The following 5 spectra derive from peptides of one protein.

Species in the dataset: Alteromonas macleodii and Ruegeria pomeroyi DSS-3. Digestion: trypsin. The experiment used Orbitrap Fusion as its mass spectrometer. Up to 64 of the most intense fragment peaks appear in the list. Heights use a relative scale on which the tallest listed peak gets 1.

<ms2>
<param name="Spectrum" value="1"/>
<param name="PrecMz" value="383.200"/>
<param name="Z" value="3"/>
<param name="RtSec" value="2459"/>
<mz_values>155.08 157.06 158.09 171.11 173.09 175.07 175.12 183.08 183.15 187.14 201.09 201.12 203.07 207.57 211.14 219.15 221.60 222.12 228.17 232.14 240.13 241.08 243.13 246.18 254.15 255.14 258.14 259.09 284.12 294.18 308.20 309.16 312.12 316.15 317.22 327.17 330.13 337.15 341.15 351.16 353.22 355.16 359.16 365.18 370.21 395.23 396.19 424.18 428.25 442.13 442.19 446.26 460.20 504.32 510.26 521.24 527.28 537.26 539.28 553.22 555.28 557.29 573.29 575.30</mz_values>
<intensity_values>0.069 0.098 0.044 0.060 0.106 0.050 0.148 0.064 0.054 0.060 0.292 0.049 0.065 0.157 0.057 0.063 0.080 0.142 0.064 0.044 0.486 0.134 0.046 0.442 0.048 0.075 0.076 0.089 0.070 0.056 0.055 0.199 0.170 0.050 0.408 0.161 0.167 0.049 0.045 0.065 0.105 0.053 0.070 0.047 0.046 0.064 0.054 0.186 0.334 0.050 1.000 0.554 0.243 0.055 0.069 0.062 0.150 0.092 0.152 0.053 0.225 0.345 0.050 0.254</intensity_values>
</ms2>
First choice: EKSDLEEAVK [99%]
Peak annotations: int(AV) 171.11 | b3(2+) 173.09 | int(SD-CO) 175.07 | int(EA-H2O) 183.08 | int(EA) 201.09 | int(SD) 203.07 | b4-H2O(2+) 221.60 | y2-H2O 228.17 | b2-H2O 240.13 | int(EE-H2O) 241.08 | int(LE) 243.13 | y2 246.18 | b2 258.14 | int(EE) 259.09 | int(EEA-H2O) 312.12 | int(SDL) 316.15 | y3 317.22 | b3-H2O 327.17 | int(EEA) 330.13 | y4-H2O 428.25 | b4-H2O 442.19 | y4 446.26 | b4 460.20 | b5-H2O 555.28 | y5-H2O 557.29 | b5 573.29 | y5 575.30

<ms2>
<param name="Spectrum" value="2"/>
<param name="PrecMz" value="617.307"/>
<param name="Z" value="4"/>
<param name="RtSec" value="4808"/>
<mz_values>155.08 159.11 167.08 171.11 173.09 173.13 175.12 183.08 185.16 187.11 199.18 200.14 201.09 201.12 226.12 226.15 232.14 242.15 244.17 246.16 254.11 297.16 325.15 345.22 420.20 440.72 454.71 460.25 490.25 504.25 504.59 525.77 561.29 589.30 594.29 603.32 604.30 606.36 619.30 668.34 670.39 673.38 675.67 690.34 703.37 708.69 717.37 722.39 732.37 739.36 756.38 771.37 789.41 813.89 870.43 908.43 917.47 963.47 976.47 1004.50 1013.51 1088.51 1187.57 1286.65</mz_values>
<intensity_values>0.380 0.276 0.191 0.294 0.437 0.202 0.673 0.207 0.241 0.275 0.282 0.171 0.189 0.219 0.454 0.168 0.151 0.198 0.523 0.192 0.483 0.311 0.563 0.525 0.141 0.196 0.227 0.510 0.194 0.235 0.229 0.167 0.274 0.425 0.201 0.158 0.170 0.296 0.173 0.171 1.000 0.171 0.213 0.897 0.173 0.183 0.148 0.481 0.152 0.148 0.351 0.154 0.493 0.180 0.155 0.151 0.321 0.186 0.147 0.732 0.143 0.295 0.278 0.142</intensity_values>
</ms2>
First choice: EAAAVLQEREDHLSQVTEDVAR [90%]
Peak annotations: a2 173.09 | y1 175.12 | b2-H2O 183.08 | b2 201.09 | int(AAV) 242.15 | y2 246.16 | b3-H2O 254.11 | b4-H2O 325.15 | y3 345.22 | y4 460.25 | y5 589.30 | y17(3+) 675.67 | y6 690.34 | y18(3+) 708.69 | y19(3+) 732.37 | y7 789.41 | y8 917.47 | y9 1004.50

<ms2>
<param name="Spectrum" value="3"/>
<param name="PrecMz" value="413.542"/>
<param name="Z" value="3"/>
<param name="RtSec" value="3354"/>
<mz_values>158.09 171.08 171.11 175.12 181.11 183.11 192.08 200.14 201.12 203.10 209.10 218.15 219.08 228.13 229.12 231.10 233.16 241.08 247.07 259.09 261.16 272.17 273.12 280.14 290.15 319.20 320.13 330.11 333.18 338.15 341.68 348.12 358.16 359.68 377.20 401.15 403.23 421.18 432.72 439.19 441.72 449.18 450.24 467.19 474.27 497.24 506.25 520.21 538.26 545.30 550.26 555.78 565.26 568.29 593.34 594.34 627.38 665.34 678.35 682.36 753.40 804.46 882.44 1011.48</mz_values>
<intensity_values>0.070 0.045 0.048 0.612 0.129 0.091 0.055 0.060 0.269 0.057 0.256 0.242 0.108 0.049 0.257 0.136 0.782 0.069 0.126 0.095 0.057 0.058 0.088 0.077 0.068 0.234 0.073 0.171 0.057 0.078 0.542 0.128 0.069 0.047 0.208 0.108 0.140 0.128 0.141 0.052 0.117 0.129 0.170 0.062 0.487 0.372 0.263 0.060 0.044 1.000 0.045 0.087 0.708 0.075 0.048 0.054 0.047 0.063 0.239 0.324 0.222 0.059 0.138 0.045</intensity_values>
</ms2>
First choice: GAVEEAHAALDR [99%]
Peak annotations: y1-NH3 158.09 | int(AV) 171.11 | y1 175.12 | int(AH-CO) 181.11 | a3 200.14 | int(VE-CO) 201.12 | int(AH) 209.10 | b3 228.13 | int(VE) 229.12 | int(EE-CO) 231.10 | int(EE-H2O) 241.08 | int(EE) 259.09 | y2-NH3 273.12 | int(AHA) 280.14 | y2 290.15 | int(EAH-H2O) 320.13 | y6-NH3(2+) 333.18 | int(EAH) 338.15 | y6(2+) 341.68 | int(VEE) 358.16 | y7(2+) 377.20 | y3 403.23 | y8-H2O(2+) 432.72 | y8(2+) 441.72 | int(EEAH) 467.19 | y4 474.27 | y9-H2O(2+) 497.24 | y9(2+) 506.25 | y5 545.30 | y10(2+) 555.78 | y6 682.36 | y7 753.40 | y8 882.44 | y9 1011.48
Apparently also in the isolation window: FIDMTAK, 2+, precursor 413.21. Ions: y2 218.15 | b2 261.16 | y3 319.20 | y4 450.24 | y5 565.26 | y6 678.35

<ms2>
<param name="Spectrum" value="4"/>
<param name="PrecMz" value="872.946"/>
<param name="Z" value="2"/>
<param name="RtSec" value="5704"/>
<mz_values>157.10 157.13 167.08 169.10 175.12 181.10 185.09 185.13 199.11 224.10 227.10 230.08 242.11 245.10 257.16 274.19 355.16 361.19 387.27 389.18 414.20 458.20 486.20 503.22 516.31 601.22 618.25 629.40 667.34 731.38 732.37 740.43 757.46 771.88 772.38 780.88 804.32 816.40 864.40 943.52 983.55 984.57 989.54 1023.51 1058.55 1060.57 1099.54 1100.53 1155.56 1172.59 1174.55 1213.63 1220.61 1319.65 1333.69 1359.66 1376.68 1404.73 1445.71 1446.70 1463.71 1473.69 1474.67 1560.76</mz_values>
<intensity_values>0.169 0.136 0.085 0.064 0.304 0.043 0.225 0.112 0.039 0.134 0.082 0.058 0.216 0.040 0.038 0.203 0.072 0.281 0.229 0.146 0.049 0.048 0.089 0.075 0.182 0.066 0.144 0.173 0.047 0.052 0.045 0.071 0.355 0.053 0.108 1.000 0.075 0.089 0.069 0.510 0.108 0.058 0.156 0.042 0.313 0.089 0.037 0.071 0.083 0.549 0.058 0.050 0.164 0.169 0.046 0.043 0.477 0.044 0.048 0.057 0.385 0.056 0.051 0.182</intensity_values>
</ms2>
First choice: LAPSGFNDADQLEIVR [99%]
Peak annotations: int(PS-CO) 157.10 | a2 157.13 | int(PS-H2O) 167.08 | int(AP) 169.10 | y1 175.12 | int(PS) 185.09 | b2 185.13 | int(PSG-H2O) 224.10 | int(ND) 230.08 | int(PSG) 242.11 | y2-NH3 257.16 | y2 274.19 | y3 387.27 | int(PSGF) 389.18 | int(PSGFN) 503.22 | y4 516.31 | int(PSGFND) 618.25 | y5 629.40 | y6-NH3 740.43 | y6 757.46 | y14-H2O(2+) 771.88 | y14-NH3(2+) 772.38 | y14(2+) 780.88 | y15(2+) 816.40 | y8 943.52 | y9 1058.55 | y10-NH3 1155.56 | y10 1172.59 | y11 1319.65 | y12-NH3 1359.66 | y12 1376.68 | y13-H2O 1445.71 | y13-H2O+i 1446.70 | y13 1463.71 | y14 1560.76

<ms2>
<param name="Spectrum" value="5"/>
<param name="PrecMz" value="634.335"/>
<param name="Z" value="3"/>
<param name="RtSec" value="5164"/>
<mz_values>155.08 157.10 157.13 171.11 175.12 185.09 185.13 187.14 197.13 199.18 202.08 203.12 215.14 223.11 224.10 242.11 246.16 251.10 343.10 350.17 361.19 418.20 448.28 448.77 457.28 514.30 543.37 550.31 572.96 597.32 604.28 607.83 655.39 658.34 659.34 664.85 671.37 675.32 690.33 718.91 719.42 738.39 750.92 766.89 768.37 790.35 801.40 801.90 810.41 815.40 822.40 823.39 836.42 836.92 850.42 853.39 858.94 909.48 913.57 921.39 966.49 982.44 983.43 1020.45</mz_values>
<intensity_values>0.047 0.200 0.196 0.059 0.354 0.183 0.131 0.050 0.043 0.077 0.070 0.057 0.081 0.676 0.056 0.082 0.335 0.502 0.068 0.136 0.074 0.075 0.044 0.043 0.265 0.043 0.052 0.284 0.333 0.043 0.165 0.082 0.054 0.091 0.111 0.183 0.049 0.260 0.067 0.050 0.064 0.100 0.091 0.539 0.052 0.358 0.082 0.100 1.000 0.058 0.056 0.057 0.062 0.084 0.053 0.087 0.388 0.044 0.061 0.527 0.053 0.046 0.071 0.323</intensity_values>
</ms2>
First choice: LAPSGFNDADQLEIVRR [99%]
Peak annotations: a2 157.13 | y1 175.12 | b2 185.13 | int(PSG-H2O) 224.10 | int(PSG) 242.11 | y7-H2O(2+) 448.28 | y7-NH3(2+) 448.77 | y7(2+) 457.28 | y4 543.37 | y9(2+) 550.31 | y15(3+) 572.96 | y10(2+) 607.83 | y5-NH3 655.39 | y11(2+) 664.85 | y12(2+) 738.39 | y13(2+) 766.89 | y14-H2O(2+) 801.40 | y14-NH3(2+) 801.90 | y14(2+) 810.41 | y15-NH3(2+) 850.42 | y15(2+) 858.94

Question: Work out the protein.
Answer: Chromosome partition protein Smc (smc, Q5LNH7, Ruegeria pomeroyi).

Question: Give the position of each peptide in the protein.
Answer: LAPSGFNDADQLEIVR (90-105), LAPSGFNDADQLEIVRR (90-106), EAAAVLQEREDHLSQVTEDVAR (372-393), GAVEEAHAALDR (424-435), EKSDLEEAVK (970-979).

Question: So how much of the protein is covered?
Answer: Together they cover 61 out of 1151 residues (5%).